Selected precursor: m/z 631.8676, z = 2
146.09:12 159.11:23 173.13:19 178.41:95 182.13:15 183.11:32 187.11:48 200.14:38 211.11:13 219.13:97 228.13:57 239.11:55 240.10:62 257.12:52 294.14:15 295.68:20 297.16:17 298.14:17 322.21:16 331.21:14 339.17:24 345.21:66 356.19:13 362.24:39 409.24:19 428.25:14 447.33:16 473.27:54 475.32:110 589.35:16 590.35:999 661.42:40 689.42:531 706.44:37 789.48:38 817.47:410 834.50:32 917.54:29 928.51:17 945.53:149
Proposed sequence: (tmtpro)-GIDVQQVSL
Est. probability: 0.99
Monoisotopic mass: 1261.7203 Da
Precursor mass error: +0.3 ppm
Intensity explained: 81%
Bonds covered: 7 of 8
Measured neutral mass: 1261.721 Da
Annotation: y2 (219.13); b1 (362.24); b2 (475.32); b3 (590.35); b4 (689.42); b5 (817.47); b6 (945.53); y4-H2O (428.25); b6-NH3 (928.51); a2 (447.33); a4 (661.42); a5 (789.48); a6 (917.54); internal VS-CO (159.11); internal VS (187.11); internal VQ-CO (200.14); internal VQ (228.13); internal QQ (257.12); internal VQQ (356.19)

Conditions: The sample analysed here came from Homo sapiens. Protease: trypsin. Instrument: Orbitrap Fusion Lumos, HCD.